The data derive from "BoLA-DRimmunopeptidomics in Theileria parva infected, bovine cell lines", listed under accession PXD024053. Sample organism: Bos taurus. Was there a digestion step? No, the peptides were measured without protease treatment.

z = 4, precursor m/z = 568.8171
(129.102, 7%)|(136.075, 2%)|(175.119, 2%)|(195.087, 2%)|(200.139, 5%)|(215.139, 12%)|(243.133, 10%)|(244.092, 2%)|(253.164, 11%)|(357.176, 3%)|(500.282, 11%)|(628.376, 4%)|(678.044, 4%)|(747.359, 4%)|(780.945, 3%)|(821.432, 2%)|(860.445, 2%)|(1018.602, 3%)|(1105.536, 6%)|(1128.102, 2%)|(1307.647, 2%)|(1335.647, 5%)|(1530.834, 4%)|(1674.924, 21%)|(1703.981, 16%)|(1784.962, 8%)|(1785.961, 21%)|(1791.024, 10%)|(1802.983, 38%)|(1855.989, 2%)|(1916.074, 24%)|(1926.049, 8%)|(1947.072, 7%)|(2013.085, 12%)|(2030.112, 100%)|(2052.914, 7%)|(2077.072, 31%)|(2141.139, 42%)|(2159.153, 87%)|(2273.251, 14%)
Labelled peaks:
m/z 2030.112: y16+
m/z 2159.153: y17+
m/z 2141.139: y17-H2O+
m/z 1802.983: y14+
m/z 1916.074: y15+
m/z 1785.961: y14-NH3+
m/z 1674.924: y13+
m/z 215.139: a2+
m/z 2013.085: y16-NH3+
m/z 500.282: y4+
m/z 243.133: b2+
m/z 1784.962: y14-H2O+
m/z 628.376: y5+
m/z 1018.602: y8+
m/z 780.945: y12++
m/z 357.176: b3+
m/z 244.092: int(EN)
m/z 175.119: y1+
m/z 136.075: immonium Y
Candidate peptides:
1. IENIQNEWKVYVKKPLDR: 0.99
Mods: none | Molecular formula: C104H166N28O29 | Theoretical neutral mass: 2271.2376 Da | Bond coverage: 10 of 17 | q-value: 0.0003 | Protein match: FAT atypical cadherin 1 (FAT1, A0A3Q1M5W5) | Measured neutral mass: 2271.239 Da